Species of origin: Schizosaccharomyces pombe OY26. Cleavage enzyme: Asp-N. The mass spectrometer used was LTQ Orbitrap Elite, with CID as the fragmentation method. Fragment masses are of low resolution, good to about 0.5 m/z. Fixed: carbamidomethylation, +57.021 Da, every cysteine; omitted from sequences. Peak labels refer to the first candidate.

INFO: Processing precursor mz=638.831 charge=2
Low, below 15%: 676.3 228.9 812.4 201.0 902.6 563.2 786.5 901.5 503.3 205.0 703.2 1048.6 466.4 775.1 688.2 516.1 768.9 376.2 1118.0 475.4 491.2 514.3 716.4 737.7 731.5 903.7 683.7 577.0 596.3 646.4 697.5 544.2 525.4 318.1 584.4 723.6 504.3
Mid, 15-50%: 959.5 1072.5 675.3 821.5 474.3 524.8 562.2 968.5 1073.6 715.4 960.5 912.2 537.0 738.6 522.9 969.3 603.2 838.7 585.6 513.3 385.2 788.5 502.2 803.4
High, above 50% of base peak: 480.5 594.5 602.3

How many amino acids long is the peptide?
It contains 11 residues.

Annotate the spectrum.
{"a2": 201.0, "y2": 205.0, "y3": 318.1, "b3": 376.2, "y4": 474.3, "y4 isotope": 475.4, "b8++": 480.5, "b4": 491.2, "y9++": 524.8, "b9++": 537.0, "b5-H2O": 544.2, "b5": 562.2, "b5 isotope": 563.2, "y5-H2O": 584.4, "b10++": 594.5, "y5": 602.3, "y5 isotope": 603.2, "b6": 675.3, "b6 isotope": 676.3, "y6-H2O": 697.5, "y6": 715.4, "y6 isotope": 716.4, "y7": 786.5, "b7": 803.4, "y8": 901.5, "b8": 959.5, "b8 isotope": 960.5, "y9": 1048.6, "b9": 1072.5, "b9 isotope": 1073.6}

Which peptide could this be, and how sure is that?
- DIFDAIQRLDA, probability 99%

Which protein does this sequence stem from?
Probable 5-methyltetrahydropteroyltriglutamate--homocysteine methyltransferase (met26, Q9UT19), residues 660 to 670.

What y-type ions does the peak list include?
y2, y3, y4, y5, y6, y7, y8 and y9.

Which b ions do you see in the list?
b3, b4, b5, b6, b7, b8, b9 and b10.

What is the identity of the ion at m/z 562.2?
The peak at m/z 562.2 comes from b5, that is, the first 5 residues (DIFDA), charge 1+.